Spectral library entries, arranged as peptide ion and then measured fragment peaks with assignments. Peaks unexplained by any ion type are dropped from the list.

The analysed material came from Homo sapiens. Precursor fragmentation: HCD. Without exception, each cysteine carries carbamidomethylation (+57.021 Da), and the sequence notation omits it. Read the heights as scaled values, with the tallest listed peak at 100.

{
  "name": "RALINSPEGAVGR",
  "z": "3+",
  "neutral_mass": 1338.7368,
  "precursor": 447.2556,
  "mz_array": [158.093, 175.119, 185.092, 199.108, 211.119, 215.114, 227.102, 232.141, 284.124, 313.234, 314.182, 319.193, 331.210, 334.180, 341.230, 343.186, 402.247, 426.320, 454.313, 459.268, 540.361, 551.331, 568.358, 570.299, 588.311, 627.394, 637.379, 638.369, 655.389, 685.365, 772.398],
  "intensity_array": [8, 15, 3, 14, 3, 8, 12, 9, 3, 8, 3, 6, 15, 8, 39, 28, 11, 18, 44, 100, 8, 6, 63, 23, 51, 38, 20, 15, 39, 54, 3],
  "ann": ["y1-NH3", "y1", "SP internal", "PE-CO internal", "b2-NH3", "y2-NH3", "PE internal", "y2", "PEG internal", "a3", "y3-NH3", "b6-H2O(2+)", "y3", "y7-H2O(2+)", "b3", "y7(2+)", "y4", "a4", "b4", "y5", "a5", "b5-NH3", "b5", "y6-H2O", "y6", "a6", "b6-H2O", "b6-NH3", "b6", "y7", "y8"]
}
Est. probability: 99%

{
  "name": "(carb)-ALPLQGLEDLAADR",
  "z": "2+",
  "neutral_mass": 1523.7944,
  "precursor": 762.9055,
  "mz_array": [157.134, 171.113, 175.119, 183.149, 185.129, 186.088, 211.144, 228.134, 229.118, 242.150, 243.134, 258.109, 325.186, 339.202, 361.186, 396.223, 432.219, 535.264, 544.275, 545.303, 638.354, 640.830, 649.340, 660.335, 789.371, 959.478, 1070.510, 1087.537, 1200.619, 1297.673],
  "intensity_array": [4, 4, 31, 67, 6, 8, 43, 20, 5, 9, 7, 6, 14, 43, 6, 14, 16, 17, 7, 39, 7, 4, 22, 20, 38, 100, 37, 68, 31, 60],
  "ann": ["LA-CO internal", "GL internal", "y1", "LP-CO internal", "LA internal", "QG internal", "LP internal", "b2", "DL internal", "LQ internal", "LE internal", "AAD internal", "b3", "PLQ internal", "y3", "PLQG internal", "y4", "y10-H2O(2+)", "y10(2+)", "y5", "PLQGLE internal", "y12-NH3(2+)", "y12(2+)", "y6", "y7", "y9", "y10-NH3", "y10", "y11", "y12"]
}
Est. probability: 99%

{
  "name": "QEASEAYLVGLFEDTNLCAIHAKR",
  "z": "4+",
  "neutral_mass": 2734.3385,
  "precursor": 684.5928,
  "mz_array": [101.072, 102.056, 110.072, 120.081, 136.076, 143.118, 171.113, 175.119, 199.071, 217.082, 249.124, 249.160, 270.181, 277.119, 277.155, 288.118, 303.213, 329.145, 374.251, 392.145, 511.310, 592.324, 598.245, 599.235, 616.256, 624.397, 649.836, 695.433, 714.355, 761.307, 762.298, 787.890, 855.463, 872.946, 874.402, 892.404, 968.548, 1082.587, 1183.636, 1298.674],
  "intensity_array": [7, 8, 26, 100, 92, 33, 11, 40, 9, 8, 12, 27, 9, 14, 17, 8, 8, 8, 21, 8, 38, 14, 12, 13, 16, 12, 18, 17, 14, 16, 11, 21, 40, 19, 9, 10, 16, 12, 8, 9],
  "ann": ["a1", "imm E", "imm H", "imm F", "imm Y", "GL-CO internal", "GL internal", "y1", "SE-H2O internal", "SE internal", "FE-CO internal", "YL-CO internal", "LVG internal", "FE internal", "YL internal", "EAS internal", "y2", "b3", "y3", "FED internal", "y4", "y10(2+)", "b6-H2O", "b6-NH3", "b6", "y5", "y11(2+)", "y6", "y12(2+)", "b7-H2O", "b7-NH3", "y13(2+)", "y7", "y15(2+)", "b8-H2O", "b8", "y8", "y9", "y10", "y11"]
}
Est. probability: 99%

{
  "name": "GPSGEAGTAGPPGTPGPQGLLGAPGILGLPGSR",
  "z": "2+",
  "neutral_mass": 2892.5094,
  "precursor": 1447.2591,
  "mz_array": [127.087, 155.082, 175.119, 319.172, 399.199, 416.226, 499.212, 529.309, 556.234, 586.332, 639.273, 657.281, 699.416, 710.312, 728.317, 767.335, 785.341, 864.384, 879.008, 882.392, 966.574, 1036.467, 1055.096, 1083.606, 1084.107, 1094.637, 1119.493, 1137.521, 1207.717, 1438.263, 1438.747, 1686.801, 1757.011, 1799.890, 1927.965, 2012.144, 2013.147, 2109.184, 2110.197, 2166.220, 2167.224, 2478.269],
  "intensity_array": [5, 5, 14, 5, 5, 100, 7, 7, 7, 31, 12, 6, 22, 17, 13, 14, 13, 7, 7, 6, 84, 7, 45, 13, 21, 34, 18, 32, 16, 13, 29, 5, 69, 7, 13, 8, 13, 14, 20, 14, 22, 5],
  "ann": ["a2", "b2", "y1", "y3", "y4-NH3", "y4", "b6", "y5", "b7", "y6", "b8-H2O", "b8", "y7", "b9-H2O", "b9", "b10-H2O", "b10", "b11-H2O", "y19(2+)", "b11", "y10", "b13", "y23(2+)", "y24(2+)", "y24(2+) M+1", "y12", "b14-H2O", "b14", "y13", "p-H2O(2+)", "p-NH3(2+)", "b20", "y19", "b21", "b23", "y22", "y22 M+1", "y23", "y23 M+1", "y24", "y24 M+1", "b29"]
}
Est. probability: 99%

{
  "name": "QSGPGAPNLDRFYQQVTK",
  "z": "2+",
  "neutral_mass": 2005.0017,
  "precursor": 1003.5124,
  "mz_array": [101.071, 120.081, 129.103, 130.087, 136.076, 147.113, 155.082, 212.103, 216.098, 230.151, 248.161, 283.142, 347.228, 410.166, 475.288, 480.222, 481.208, 498.230, 754.896, 830.400, 830.902, 867.450, 867.957, 879.926, 880.435, 895.966, 896.464, 939.480, 994.508, 995.001, 1069.589, 1508.784],
  "intensity_array": [6, 6, 12, 8, 9, 13, 4, 5, 5, 5, 20, 4, 11, 20, 7, 7, 9, 8, 5, 5, 7, 7, 10, 4, 7, 14, 19, 6, 33, 100, 6, 23],
  "ann": ["a1", "imm F", "y1-H2O", "y1-NH3", "imm Y", "y1", "GP internal", "PN internal", "b2", "y2-H2O", "y2", "APN internal", "y3", "b5-NH3", "y4", "b6-H2O", "b6-NH3", "b6", "y12(2+)", "b15(2+)", "b15(2+) M+1", "y15(2+)", "y15(2+) M+1", "b16(2+)", "b16(2+) M+1", "y16(2+)", "y16(2+) M+1", "y17(2+)", "p-H2O(2+)", "p-NH3(2+)", "y8", "y12"]
}
Est. probability: 99%